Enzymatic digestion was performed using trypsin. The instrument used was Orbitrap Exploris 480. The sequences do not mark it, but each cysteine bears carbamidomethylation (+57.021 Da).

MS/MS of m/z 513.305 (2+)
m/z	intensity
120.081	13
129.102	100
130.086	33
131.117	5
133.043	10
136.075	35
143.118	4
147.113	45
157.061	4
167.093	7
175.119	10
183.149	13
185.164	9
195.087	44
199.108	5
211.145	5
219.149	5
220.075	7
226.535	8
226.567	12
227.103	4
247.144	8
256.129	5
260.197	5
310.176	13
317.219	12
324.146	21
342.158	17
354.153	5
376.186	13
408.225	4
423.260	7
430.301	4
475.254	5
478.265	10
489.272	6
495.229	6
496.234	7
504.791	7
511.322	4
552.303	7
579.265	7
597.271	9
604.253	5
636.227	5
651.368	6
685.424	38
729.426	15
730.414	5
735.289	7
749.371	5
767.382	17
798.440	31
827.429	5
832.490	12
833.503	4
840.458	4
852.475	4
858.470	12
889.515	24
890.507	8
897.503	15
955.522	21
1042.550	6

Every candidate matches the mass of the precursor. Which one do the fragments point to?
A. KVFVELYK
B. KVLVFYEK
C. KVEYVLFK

Best fit: A
Match counts for b and y ions: 7 for A, 3 for B and 4 for C.

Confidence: 99%
Fragment assignments: 129.102 [y1-H2O], 147.113 [y1], 136.075 [imm. Y], 130.086 [y1-NH3], 798.440 [y6], 897.503 [y7], 310.176 [y2], 120.081 [imm. F], 376.186 [FVE internal], 423.260 [y3], 504.791 [precursor-NH3^2], 552.303 [y4], 489.272 [FVEL internal], 651.368 [y5], 211.145 [b2-NH3], 475.254 [VFVE internal]